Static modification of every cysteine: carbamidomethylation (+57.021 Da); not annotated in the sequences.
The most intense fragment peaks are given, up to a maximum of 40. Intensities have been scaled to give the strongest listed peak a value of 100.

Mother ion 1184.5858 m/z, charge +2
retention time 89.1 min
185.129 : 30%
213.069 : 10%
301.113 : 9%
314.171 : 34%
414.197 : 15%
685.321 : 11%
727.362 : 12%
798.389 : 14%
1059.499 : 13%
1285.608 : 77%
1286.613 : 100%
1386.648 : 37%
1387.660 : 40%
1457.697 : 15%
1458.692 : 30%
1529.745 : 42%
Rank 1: ALEIGDQLAATPEGGFLNYSSSK
Assignment confidence: high
Calculated monoisotopic mass: 2367.1594 Da; Backbone bonds with an ion: 9 of 22; Residues whose order the peaks leave open: A1-L2, I4-Q7, L8-A9, P12-E13, G14-F16, N18-K23
Peak annotations:
b2	185.13
internal-GDQ	301.11
b3	314.17
internal-IGDQ	414.20
y6	685.32
b7	727.36
y7	798.39
y10	1059.50
y12	1285.61
y12 iso1	1286.61
y13	1386.65
y13 iso1	1387.66
y14	1457.70

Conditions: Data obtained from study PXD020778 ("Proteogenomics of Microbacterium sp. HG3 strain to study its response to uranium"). Sample species: Microbacterium sp. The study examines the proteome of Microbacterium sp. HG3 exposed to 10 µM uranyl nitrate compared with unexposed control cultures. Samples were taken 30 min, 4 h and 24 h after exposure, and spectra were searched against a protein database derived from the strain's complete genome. Conditions of this sample: strain: HG3. Digestion of the proteins employed trypsin. Acquisition instrument: Q Exactive HF.